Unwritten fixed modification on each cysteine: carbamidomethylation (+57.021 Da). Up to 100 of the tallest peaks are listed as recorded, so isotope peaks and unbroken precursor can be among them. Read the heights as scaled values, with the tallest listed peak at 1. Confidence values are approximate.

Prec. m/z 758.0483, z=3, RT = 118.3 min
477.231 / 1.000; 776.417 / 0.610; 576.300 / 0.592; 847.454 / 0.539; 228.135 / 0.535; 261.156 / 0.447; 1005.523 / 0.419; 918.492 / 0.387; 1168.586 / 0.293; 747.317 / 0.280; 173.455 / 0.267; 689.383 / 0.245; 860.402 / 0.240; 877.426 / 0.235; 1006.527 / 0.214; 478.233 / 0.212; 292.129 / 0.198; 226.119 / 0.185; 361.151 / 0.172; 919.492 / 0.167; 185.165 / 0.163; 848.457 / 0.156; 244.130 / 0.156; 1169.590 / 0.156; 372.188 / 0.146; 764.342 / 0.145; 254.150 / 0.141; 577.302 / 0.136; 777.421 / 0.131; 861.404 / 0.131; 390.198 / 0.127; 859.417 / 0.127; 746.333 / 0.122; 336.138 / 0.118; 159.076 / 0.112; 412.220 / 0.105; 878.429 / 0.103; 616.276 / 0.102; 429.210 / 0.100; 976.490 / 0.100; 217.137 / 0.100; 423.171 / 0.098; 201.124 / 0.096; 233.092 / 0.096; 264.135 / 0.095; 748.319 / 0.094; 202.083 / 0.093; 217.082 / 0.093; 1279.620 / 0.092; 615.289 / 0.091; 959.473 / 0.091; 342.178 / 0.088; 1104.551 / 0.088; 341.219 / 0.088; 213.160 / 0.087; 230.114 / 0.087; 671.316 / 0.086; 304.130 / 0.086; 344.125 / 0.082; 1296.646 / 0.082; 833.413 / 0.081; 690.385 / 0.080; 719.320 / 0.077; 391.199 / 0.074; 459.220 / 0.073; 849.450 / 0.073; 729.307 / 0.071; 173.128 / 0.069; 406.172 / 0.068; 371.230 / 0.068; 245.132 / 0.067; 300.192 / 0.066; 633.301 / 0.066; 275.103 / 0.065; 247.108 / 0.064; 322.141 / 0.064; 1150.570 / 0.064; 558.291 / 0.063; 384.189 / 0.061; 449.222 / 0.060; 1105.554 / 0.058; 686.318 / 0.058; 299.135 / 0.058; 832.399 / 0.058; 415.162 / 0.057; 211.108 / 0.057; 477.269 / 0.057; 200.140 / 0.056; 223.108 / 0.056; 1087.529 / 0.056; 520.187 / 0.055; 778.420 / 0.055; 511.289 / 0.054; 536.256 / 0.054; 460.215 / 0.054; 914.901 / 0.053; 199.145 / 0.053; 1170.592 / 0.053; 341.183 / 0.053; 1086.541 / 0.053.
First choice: GGLNSGFMIVQYSAASLVSENK (confidence 0.99)
Monoisotopic mass: 2271.1205 Da
Mass error: +1.1 ppm
Share of listed intensity explained: 83%
Bond coverage: 17 of 21
Source protein: Histidine ammonia-lyase 1 (hutH1, Q8RFC2)
Residues the ladder does not order: G1-L3, G6-F7, N21-K22
Annotation:
y2 261.156
y3 390.198
y4 477.231
y5 576.300
y6 689.383
y7 776.417
y8 847.454
y9 918.492
y10 1005.523
y11 1168.586
y12 1296.646
b3 228.135
b4 342.178
b5 429.210
b7 633.301
b8 764.342
b9 877.426
b10 976.490
b11 1104.551
y2-NH3 244.130
y3-H2O 372.188
y4-H2O 459.220
y4-H2O++ 230.114
y5-H2O 558.291
y11-H2O 1150.570
y12-NH3 1279.620
b7-H2O 615.289
b7-NH3 616.276
b8-H2O 746.333
b8-NH3 747.317
b9-H2O 859.417
b9-NH3 860.402
b10-NH3 959.473
b11-H2O 1086.541
b11-NH3 1087.529
a3 200.140
int(SA) 159.076
int(SL-CO) 173.128
int(IV-CO) 185.165
int(SL) 201.124
int(NS) 202.083
int(IV) 213.160
int(SE) 217.082
int(MI-CO) 217.137
int(MI) 245.132
int(QY-CO) 264.135
int(QY) 292.129
int(SLV) 300.192
int(YSA-H2O) 304.130
int(YSA) 322.141
int(GFM) 336.138
int(IVQ) 341.219
int(ASLV) 371.230
int(VQY) 391.199
int(NSGF) 406.172
int(SGFM) 423.171
int(GFMI) 449.222
int(VQYS) 478.233
y5 isotope 577.302
y6 isotope 690.385
b8-NH3 isotope 748.319
y7 isotope 777.421
y7 2nd isotope 778.420
y8 isotope 848.457
b9-NH3 isotope 861.404
b9 isotope 878.429
y9 isotope 919.492
y10 isotope 1006.527
b11 isotope 1105.554
y11 isotope 1169.590
y11 2nd isotope 1170.592

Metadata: The origin of the sample is Fusobacterium nucleatum subsp. nucleatum ATCC 23726. The sample: strain: ATCC 23726; material: cells; genome: NZ_CP028109.1. The protease used was trypsin. The peptide ions were fragmented by HCD; the mass spectrometer was Orbitrap Fusion.